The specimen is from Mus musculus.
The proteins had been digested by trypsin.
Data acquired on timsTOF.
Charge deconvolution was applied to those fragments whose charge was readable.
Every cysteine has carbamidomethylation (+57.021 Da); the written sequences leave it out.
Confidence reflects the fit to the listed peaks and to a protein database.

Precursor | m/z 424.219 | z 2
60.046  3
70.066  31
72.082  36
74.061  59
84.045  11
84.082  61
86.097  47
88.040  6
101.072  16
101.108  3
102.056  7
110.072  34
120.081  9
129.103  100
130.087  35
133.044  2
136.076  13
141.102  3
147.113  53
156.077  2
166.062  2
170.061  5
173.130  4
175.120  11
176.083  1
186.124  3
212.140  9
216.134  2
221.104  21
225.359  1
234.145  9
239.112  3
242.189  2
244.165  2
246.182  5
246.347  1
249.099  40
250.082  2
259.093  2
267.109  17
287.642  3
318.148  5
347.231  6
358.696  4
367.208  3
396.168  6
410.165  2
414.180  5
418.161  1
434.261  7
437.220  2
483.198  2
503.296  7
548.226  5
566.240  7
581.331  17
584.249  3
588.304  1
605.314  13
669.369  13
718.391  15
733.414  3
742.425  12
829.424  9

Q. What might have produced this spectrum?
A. EHFSTVK 99%

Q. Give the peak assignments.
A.
y1 147.113
y2 246.182
y3 347.231
y4 434.261
y5 581.331
y6 718.391
b2 267.109
b3 414.180
y1-H2O 129.103
y1-NH3 130.087
b2-H2O 249.099
b3-H2O 396.168
b4-H2O 483.198
b5-H2O 584.249
a1 102.056
a2 239.112
imm. S 60.046
imm. V 72.082
imm. T 74.061
imm. E-H2O 84.045
imm. K-NH3 84.082
imm. K 101.108
imm. H 110.072
imm. F 120.081

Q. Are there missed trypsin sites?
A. No missed sites.

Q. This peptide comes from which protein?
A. Translin (Tsn, Q62348), residues 63 to 69.

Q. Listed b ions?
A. b2 and b3.

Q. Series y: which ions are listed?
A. y1, y2, y3, y4, y5 and y6.